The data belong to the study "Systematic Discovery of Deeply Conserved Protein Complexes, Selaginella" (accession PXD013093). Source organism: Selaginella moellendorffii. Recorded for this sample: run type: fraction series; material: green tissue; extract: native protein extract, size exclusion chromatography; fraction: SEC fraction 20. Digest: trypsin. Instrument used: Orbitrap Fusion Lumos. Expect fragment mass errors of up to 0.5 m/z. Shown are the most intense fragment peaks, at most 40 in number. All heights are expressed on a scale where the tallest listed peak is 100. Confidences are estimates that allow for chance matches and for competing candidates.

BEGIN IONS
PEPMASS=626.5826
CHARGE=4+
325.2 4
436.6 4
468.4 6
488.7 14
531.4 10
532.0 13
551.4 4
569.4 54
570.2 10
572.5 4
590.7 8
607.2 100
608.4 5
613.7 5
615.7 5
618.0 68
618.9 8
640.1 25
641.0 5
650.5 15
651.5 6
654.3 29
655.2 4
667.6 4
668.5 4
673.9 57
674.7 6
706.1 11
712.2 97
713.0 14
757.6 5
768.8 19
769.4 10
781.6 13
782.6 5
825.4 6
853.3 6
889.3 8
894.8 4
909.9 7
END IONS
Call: EAGLDTVILERPGNAPLPSGHGFR (fairly confident)
PTMs: none
Chemical formula: C110H175N33O34
Mass error: +1.3 ppm
Cleavages seen: 6 of 23
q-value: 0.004
Residues the ladder does not order: E1-L4, T6-L9, P12-L17, P18-R24
Interpreted peaks:
- y14^3, 488.7
- y15^3, 531.4
- y16^3 or b6-18, 569.4
- y13^2, 654.3
- y19^3, 673.9
- y20^3, 712.2
- y7, 757.6
- b15^2 or y22^3, 768.8